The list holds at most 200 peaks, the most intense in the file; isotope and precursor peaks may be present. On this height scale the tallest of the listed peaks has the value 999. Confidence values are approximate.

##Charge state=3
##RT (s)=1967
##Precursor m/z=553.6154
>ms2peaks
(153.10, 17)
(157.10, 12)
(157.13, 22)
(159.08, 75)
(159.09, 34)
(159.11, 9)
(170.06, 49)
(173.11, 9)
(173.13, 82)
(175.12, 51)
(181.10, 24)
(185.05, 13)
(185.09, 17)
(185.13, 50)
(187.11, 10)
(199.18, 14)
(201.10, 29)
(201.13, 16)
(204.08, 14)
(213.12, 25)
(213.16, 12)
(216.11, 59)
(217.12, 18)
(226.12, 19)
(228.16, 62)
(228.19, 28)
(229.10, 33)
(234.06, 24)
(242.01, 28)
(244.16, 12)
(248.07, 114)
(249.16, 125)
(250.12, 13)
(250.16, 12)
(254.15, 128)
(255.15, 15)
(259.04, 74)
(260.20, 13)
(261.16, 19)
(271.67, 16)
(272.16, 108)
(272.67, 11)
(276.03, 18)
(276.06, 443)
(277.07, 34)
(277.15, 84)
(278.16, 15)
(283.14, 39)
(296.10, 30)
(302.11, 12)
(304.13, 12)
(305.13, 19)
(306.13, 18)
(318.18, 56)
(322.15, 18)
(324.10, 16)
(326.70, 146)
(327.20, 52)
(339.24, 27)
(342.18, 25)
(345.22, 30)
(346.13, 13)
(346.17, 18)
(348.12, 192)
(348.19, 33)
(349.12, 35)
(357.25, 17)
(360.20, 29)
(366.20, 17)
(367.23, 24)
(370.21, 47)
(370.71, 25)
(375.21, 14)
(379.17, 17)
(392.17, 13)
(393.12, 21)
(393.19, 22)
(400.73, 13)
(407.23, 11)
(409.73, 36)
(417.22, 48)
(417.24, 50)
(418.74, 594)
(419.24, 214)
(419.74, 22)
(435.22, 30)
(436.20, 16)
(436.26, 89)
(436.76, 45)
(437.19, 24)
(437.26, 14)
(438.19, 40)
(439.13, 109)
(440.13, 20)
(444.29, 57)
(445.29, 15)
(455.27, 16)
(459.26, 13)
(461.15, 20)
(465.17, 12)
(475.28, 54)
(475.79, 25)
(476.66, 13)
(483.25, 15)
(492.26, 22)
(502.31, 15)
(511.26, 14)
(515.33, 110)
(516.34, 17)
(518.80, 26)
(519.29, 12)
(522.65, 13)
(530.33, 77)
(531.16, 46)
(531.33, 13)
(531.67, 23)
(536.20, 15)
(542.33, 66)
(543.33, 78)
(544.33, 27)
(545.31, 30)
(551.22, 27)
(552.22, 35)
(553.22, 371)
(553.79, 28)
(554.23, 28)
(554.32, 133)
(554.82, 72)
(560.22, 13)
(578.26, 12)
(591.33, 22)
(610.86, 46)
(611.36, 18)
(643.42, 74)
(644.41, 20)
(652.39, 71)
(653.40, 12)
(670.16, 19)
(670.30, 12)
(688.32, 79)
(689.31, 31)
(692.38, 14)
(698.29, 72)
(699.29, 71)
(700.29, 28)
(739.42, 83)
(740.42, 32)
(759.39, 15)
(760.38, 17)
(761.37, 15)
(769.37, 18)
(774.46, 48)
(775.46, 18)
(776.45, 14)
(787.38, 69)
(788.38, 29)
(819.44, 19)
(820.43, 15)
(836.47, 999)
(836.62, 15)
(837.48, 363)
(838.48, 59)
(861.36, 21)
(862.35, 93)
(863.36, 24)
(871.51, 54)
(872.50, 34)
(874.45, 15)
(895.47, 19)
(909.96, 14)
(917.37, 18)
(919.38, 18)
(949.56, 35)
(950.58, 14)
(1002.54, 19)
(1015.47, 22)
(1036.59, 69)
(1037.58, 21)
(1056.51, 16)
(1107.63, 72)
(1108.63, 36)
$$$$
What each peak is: 157.10 -> int(PS-CO), 157.13 -> int(LA-CO), 159.08 -> int(AS), 173.11 -> y3++, 173.13 -> int(SI-CO), 175.12 -> y1+, 185.09 -> int(PS), 185.13 -> int(LA), 201.13 -> int(SI), 248.07 -> a2+, 249.16 -> int(YL-CO), 250.16 -> int(YL-CO) 13C, 254.15 -> int(LAS-H2O), 255.15 -> int(LAS-H2O) 13C, 272.16 -> int(LAS), 276.06 -> b2+, 277.07 -> b2+ 13C, 277.15 -> int(YL), 278.16 -> int(YL) 13C, 322.15 -> int(PSH), 326.70 -> y6++, 327.20 -> y6++ 13C, 345.22 -> y3+, 348.19 -> int(YLA), 370.21 -> y7++, 370.71 -> y7++ 13C, 393.19 -> int(PSHA), 409.73 -> y8-H2O++, 418.74 -> y8++, 419.24 -> y8++ 13C, 419.74 -> y8++ 13C2, 435.22 -> int(YLAS), 439.13 -> b3+, 440.13 -> b3+ 13C, 444.29 -> y4+, 445.29 -> y4+ 13C, 475.28 -> y9++, 492.26 -> int(PSHAV), 515.33 -> y5+, 518.80 -> y10++, 545.31 -> y11-H2O++, 591.33 -> int(PSHAVV), 610.86 -> y12++, 611.36 -> y12++ 13C, 652.39 -> y6+, 653.40 -> y6+ 13C, 739.42 -> y7+, 819.44 -> y8-NH3+, 836.47 -> y8+, 837.48 -> y8+ 13C, 838.48 -> y8+ 13C2, 949.56 -> y9+, 1036.59 -> y10+, 1107.63 -> y11+, 1108.63 -> y11+ 13C
Potential peptides:
1) DC(+57.02)YLASIPSHAVVAR (99%)
Modified residues: carbamidomethylation on C2 | Formula: C72H115N21O22S | Monoisotopic mass: 1657.8246 Da | Explained intensity: 55% | Order not shown by the fragments: D1-C2, V13-A14

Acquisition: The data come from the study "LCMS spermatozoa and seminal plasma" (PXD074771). Taxon: Equus caballus. Sample details: material: seminal plasma. The peptides come from proteins digested with trypsin. Instrument = Q Exactive HF; fragmentation = HCD.